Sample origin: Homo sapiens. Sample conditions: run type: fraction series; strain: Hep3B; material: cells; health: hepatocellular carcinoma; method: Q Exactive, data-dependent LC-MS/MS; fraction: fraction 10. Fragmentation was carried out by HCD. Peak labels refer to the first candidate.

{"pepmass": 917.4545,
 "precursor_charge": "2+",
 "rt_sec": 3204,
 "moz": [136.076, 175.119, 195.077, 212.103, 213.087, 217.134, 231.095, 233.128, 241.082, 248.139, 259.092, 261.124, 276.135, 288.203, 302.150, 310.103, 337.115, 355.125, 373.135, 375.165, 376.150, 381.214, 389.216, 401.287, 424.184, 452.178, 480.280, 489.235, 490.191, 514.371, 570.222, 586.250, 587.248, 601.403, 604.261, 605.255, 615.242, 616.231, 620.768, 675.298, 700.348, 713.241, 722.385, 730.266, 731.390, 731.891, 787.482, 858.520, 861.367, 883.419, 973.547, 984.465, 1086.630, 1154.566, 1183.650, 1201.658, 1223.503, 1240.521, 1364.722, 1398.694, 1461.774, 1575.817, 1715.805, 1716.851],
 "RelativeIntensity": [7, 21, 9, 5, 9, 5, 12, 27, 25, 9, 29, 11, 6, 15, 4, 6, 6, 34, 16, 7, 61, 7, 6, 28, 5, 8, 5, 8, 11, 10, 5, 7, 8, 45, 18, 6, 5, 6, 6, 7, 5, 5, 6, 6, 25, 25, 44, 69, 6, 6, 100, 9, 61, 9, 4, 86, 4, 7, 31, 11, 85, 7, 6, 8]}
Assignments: 175.12 -> y1, 288.20 -> y2, 401.29 -> y3, 514.37 -> y4, 601.40 -> y5, 787.48 -> y6, 858.52 -> y7, 973.55 -> y8, 1086.63 -> y9, 1201.66 -> y10, 1364.72 -> y11, 1461.77 -> y12, 731.39 -> y12 2+, 1575.82 -> y13, 259.09 -> b2, 373.14 -> b3, 861.37 -> b7, 1183.65 -> y10-H2O, 722.39 -> y12-H2O 2+, 241.08 -> b2-H2O, 355.13 -> b3-H2O, 452.18 -> b4-H2O, 615.24 -> b5-H2O, 616.23 -> b5-NH3, 730.27 -> b6-H2O, 231.10 -> a2, 212.10 -> int(NP), 233.13 -> int(PY-CO), 261.12 -> int(PY), 375.17 -> int(NPY), 376.15 -> int(PYD), 489.24 -> int(PYDL), 490.19 -> int(NPYD), 604.26 -> int(PYDLD), 675.30 -> int(PYDLDA), 136.08 -> immonium Y, 731.89 -> y12 2+ iso1
Interpretation: EENPYDLDAWSILIR
ID confidence: almost certain, 99%
Close rivals: none found
Mods: none
Precursor error: -0.0 ppm
Intensity explained: 85%
Bonds covered: 13 of 14
Residues the ladder does not order: none